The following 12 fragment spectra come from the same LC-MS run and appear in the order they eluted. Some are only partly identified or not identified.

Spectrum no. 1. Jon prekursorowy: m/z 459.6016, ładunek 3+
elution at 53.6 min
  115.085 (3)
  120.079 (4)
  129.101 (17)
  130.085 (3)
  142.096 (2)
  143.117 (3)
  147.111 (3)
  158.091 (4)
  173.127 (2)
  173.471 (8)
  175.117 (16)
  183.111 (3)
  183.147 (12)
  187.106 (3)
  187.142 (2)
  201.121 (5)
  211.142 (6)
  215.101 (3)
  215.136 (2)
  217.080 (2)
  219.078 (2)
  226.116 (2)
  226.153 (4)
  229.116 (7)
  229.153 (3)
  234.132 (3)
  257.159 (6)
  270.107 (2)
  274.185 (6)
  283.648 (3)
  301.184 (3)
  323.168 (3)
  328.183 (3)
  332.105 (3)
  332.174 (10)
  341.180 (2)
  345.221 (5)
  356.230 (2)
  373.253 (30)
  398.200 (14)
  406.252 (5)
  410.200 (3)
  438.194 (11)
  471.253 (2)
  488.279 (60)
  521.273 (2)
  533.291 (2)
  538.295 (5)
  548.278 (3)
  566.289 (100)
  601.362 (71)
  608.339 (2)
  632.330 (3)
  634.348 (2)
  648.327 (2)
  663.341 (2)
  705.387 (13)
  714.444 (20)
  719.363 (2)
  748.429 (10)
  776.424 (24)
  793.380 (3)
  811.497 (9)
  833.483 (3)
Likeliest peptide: KPDGPAPIIDVVR (99%)
Ions assigned:
b6 566.29
y5 601.36
y4 488.28
y3 373.25
b8 776.42
y6 714.44
y1 175.12
b4 398.20
int(PI-28) 183.15
int(PDGPA) 438.19
b7^2 332.17
a8 748.43
y7 811.50
int(ID) 229.12
y2-17 257.16
y2 274.19
int(PI) 211.14
y7^2 406.25
int(ID-28) 201.12
a6 538.30
y1-17 158.09
b2 226.15
b6-18 548.28
int(DV-28) 187.11
b3-18 323.17
int(IDV) 328.18
int(DV) 215.10
b6^2 283.65
y5^2 301.18
b3 341.18
y4-17 471.25
b7 663.34
y3-17 356.23
int(PDG) 270.11
int(GPA) 226.12

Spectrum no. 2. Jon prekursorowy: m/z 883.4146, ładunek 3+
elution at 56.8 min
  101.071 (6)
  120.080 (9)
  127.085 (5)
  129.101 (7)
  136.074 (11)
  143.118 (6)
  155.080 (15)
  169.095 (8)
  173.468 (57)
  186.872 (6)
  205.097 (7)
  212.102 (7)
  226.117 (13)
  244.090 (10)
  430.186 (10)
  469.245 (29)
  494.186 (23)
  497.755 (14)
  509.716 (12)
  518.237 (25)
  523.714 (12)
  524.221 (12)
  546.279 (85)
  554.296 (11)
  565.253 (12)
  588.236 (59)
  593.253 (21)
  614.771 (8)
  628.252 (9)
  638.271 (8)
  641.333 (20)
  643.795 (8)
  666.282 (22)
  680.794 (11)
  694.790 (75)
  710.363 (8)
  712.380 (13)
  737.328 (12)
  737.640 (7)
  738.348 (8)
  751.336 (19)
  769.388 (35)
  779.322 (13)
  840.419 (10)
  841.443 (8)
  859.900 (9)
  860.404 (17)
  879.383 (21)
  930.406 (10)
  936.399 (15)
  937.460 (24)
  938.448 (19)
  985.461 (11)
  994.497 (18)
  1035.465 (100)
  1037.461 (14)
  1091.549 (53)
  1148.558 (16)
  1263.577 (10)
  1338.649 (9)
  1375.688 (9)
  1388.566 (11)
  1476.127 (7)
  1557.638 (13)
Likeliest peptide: GFTGMQGPPGPP[+15.9949]GSSGEPGPAGASGPAGPR (65%); alternatively GFTGM[+15.9949]QGPPGPPGSSGEPGPAGASGPAGPR (15%); alternatively other (20%)
The peaks do not settle the modification site.
Ions assigned, taking the likeliest candidate:
y13^2 546.28
y13 1091.55
y9 769.39
y11^2 469.25
y11 937.46
y7 641.33
y12 994.50
y20^2+i 860.40
y12^2 497.76
y8 712.38
int(GPA) 226.12
b17 1557.64
y23^2 985.46
y6 554.30
y10 840.42
b10 930.41
y20^2 859.90
immonium F 120.08
b2 205.10
immonium Q 101.07

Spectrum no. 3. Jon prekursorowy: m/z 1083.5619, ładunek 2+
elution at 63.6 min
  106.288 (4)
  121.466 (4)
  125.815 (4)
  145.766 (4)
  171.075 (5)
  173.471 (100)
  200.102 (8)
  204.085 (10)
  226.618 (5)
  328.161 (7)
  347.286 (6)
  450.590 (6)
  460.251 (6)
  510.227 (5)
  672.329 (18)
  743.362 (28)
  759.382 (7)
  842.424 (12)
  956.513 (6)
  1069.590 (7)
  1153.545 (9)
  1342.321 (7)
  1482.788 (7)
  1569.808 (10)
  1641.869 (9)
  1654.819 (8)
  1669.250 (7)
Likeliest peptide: AGAQQAASENGIIIVAPDTSPR (90%)
Ions assigned:
y7 743.36
y6 672.33
y8 842.42
b3 200.10
b4 328.16
y4 460.25
b6-17 510.23

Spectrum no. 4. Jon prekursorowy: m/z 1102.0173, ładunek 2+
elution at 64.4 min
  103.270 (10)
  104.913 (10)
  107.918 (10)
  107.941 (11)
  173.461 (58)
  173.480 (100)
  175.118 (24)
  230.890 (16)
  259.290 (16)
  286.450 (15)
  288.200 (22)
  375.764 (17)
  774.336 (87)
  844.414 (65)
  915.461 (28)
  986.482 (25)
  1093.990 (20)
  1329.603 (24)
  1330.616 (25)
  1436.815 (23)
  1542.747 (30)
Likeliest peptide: GQMTGSVNVEVDAAPQEDLSR (90%)
Ions assigned:
y7 844.41
y14 1542.75
y8 915.46
y12+i 1330.62
y9 986.48
y1 175.12
y12 1329.60

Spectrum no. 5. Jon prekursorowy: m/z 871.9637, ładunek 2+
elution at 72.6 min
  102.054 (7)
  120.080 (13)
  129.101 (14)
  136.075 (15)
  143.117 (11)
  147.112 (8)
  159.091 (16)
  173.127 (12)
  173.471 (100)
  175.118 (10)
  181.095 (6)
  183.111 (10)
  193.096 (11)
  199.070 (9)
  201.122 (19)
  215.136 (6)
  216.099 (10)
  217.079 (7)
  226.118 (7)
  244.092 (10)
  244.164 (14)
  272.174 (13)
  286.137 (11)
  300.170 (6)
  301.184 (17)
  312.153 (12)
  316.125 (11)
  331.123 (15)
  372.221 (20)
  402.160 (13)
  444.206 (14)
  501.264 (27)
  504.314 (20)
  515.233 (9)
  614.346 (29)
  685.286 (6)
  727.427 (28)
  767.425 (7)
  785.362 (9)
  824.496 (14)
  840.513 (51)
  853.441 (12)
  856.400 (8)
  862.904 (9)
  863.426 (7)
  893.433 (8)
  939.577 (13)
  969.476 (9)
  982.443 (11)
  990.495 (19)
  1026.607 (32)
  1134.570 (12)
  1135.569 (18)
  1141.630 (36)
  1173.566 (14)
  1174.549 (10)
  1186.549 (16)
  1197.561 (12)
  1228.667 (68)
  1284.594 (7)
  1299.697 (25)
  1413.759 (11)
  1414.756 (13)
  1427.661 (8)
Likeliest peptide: LSENASDSVLLLEAGPK (99%)
Ions assigned:
y12 1228.67
y8 840.51
y11 1141.63
y10 1026.61
y6 614.35
y7 727.43
y5 501.26
y13 1299.70
y4 372.22
b2 201.12
y3 301.18
int(SEN) 331.12
y1-18 129.10
y2 244.16
b4 444.21
y14+i 1414.76
int(SENA) 402.16
y9 939.58
a2 173.13
b3-18 312.15
y14 1413.76
b2-18 183.11
int(EN) 244.09
int(SE-18) 199.07
y1 147.11
int(SE) 217.08
int(AGP) 226.12
immonium E 102.05

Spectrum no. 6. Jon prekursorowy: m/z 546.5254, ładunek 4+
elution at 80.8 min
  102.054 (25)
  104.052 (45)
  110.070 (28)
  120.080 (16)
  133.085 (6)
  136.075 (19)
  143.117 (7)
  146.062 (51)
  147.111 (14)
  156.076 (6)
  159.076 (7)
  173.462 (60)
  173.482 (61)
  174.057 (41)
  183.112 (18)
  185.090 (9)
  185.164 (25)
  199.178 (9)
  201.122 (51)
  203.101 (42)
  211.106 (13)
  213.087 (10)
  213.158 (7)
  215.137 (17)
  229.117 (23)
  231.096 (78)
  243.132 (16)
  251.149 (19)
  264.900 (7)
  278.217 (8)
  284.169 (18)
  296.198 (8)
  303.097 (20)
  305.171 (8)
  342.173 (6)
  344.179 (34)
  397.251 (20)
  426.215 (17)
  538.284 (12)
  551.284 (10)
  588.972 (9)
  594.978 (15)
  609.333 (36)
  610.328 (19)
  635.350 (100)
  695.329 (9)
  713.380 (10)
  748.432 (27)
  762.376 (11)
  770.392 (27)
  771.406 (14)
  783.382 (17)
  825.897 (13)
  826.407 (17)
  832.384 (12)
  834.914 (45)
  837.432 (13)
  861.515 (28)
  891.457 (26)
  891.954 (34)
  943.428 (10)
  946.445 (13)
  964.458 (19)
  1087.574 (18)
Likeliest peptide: [+42.0106]-MEVIEDSHLHLEVPDLHK (99%)
Ions assigned:
a1 146.06
y14^2 834.91
immonium M 104.05
b1 174.06
y5 609.33
y15^2+i 891.95
immonium H 110.07
y13^2 770.39
y15^2 891.46
immonium E 102.05
b2 303.10
y3 397.25
y9 1087.57
y2 284.17
y14-17^2 826.41
y1 147.11
y7 837.43
y14-18^2 825.90
y5^2 305.17

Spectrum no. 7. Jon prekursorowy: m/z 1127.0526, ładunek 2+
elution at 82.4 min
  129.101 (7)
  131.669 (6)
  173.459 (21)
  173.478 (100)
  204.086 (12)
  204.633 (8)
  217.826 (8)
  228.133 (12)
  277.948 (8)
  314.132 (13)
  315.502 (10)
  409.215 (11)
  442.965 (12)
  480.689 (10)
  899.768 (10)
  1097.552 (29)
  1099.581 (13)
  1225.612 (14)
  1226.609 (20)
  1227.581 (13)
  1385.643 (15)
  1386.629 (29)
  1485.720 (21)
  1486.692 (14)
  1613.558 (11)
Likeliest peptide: LNPDTEVVC[+57.0215]GAPSIYLDYAR (90%)
Ions assigned:
y9 1097.55
y11+i 1226.61
y12 1385.64
y11 1225.61
b2 228.13
y3 409.22

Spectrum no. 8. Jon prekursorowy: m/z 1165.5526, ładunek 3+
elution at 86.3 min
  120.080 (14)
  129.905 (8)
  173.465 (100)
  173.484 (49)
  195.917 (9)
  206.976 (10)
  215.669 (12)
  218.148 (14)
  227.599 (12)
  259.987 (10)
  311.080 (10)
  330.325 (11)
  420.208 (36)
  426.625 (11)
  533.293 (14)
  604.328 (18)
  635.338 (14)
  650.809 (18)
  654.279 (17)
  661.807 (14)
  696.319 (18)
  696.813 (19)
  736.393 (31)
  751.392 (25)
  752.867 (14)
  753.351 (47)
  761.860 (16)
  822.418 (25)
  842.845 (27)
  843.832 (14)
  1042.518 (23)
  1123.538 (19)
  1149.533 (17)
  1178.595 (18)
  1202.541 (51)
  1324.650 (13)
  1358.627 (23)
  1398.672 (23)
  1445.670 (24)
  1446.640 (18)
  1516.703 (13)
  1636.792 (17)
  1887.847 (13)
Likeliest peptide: LVEGHVTPSQNC[+57.0215]SLILDDASGVC[+57.0215]GYAFALSDAK (90%)
Ions assigned:
y11 1202.54
b14-17^2 753.35
y4 420.21
b7 736.39
y7 751.39
y8 822.42
y14 1445.67
y10 1042.52
y13 1358.63
b13-17^2 696.81
y6 604.33
b13-18^2 696.32
b14^2 761.86
b6 635.34
b14-18^2 752.87
immonium F 120.08
b12^2 661.81
y5 533.29
y2 218.15
y15 1516.70

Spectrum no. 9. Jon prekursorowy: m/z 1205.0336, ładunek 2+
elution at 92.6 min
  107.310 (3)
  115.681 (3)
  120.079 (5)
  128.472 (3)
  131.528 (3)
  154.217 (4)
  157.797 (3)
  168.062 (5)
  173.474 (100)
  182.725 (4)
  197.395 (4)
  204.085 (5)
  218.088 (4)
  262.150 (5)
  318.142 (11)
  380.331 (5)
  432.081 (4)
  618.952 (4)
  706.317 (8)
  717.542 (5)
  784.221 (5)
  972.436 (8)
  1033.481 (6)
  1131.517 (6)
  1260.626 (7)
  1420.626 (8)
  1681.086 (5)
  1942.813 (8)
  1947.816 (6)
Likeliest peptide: FSTMPFMFC[+57.0215]NINNVC[+57.0215]NVASR (90%)
Ions assigned:
b3-18 318.14
y12 1420.63
y6 706.32
y11 1260.63
y9 1033.48
y19^2 1131.52
immonium F 120.08
y2 262.15

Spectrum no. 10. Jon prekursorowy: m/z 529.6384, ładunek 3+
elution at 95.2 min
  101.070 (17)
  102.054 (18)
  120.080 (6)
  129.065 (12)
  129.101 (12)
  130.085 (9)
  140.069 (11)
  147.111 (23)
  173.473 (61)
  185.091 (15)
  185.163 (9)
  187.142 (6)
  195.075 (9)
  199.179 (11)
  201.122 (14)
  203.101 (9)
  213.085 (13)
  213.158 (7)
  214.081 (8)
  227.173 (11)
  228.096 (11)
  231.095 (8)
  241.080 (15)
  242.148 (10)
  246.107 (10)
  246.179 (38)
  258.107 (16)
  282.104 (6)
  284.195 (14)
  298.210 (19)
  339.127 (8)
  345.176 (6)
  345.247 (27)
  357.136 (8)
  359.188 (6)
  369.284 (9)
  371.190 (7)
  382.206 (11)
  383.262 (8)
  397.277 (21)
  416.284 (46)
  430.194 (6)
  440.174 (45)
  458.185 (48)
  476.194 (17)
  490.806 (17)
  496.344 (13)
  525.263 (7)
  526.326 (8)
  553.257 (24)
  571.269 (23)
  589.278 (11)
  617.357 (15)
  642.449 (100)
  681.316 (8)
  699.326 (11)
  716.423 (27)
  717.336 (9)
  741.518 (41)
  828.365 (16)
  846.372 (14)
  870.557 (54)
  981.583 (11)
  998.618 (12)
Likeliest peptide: ETSGTLQEVLLAVVK (99%)
Ions assigned:
y6 642.45
y8 870.56
b5-18 458.19
y4 416.28
y7 741.52
y2 246.18
y3 345.25
b6-18 571.27
y1 147.11
int(VLLA) 397.28
int(LLA) 298.21
a1 102.05
y9-18^2 490.81
immonium Q 101.07
b5 476.19
int(QE) 258.11
b8-18 828.37
b8 846.37
int(LAV) 284.20
b2-18 213.09
y9 998.62
y1-18 129.10
int(TSG-18) 228.10
int(LL-28) 199.18
y9-17 981.58
b7-18 699.33
int(LL) 227.17
b6 589.28
int(LQ) 242.15
int(TSG) 246.11
y1-17 130.09
b7 717.34
int(VL-28) 185.16
a2 203.10
int(LAVV) 383.26
b2 231.10
b4-18 357.14
int(VL) 213.16
int(LQE) 371.19
int(SGTL) 359.19

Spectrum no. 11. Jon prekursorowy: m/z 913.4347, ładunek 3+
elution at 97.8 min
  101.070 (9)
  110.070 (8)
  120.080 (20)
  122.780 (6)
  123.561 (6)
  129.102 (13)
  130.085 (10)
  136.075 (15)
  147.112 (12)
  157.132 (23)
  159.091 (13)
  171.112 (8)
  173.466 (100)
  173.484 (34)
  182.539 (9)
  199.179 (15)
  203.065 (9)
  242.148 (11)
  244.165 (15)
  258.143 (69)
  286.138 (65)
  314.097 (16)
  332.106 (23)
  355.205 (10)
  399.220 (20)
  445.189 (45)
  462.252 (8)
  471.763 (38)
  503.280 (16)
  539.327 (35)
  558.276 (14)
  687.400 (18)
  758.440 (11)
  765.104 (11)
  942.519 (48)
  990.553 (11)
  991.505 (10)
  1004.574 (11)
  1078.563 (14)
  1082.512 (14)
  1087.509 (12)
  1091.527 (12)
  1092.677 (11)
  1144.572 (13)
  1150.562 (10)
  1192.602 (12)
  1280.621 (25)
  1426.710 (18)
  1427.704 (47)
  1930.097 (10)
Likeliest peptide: [+42.0106]-SSDLLVDLHDDLGGDDSPSAALDQLK (90%)
Ions assigned:
int(DLG) 286.14
y9 942.52
b4 445.19
y9^2 471.76
b3 332.11
y6 687.40
y4 503.28
b3-18 314.10
y21-17^2 1082.51
b5 558.28
y11 1144.57
y1-18 129.10
y1 147.11
y7 758.44
y1-17 130.09
immonium Q 101.07
immonium H 110.07

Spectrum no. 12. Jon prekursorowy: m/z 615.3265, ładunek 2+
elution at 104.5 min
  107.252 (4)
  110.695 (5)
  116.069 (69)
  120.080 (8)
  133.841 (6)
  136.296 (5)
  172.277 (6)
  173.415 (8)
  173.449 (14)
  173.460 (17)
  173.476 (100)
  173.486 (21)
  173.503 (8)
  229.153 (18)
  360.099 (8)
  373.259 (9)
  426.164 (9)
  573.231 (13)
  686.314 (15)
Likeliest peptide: FYDFITTILP (99%)
Ions assigned:
y1 116.07
y2 229.15
b5 686.31
b4 573.23
b3 426.16
immonium F 120.08

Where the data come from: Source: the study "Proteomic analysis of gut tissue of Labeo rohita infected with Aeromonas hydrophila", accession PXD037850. Species of origin: Labeo rohita. SDS lysis, FASP trypsin digestion, C18 tip cleanup; 1 ug peptides on Easy-nLC 1200 with Orbitrap Fusion, 120 min gradient, DDA, label-free quantification. Sample details: material: intestine tissue; treatment: vehicle (PBS injection); time: 48 hours post infection. The protease here was trypsin. Peptides were fragmented with HCD and the spectra were recorded on Orbitrap Fusion.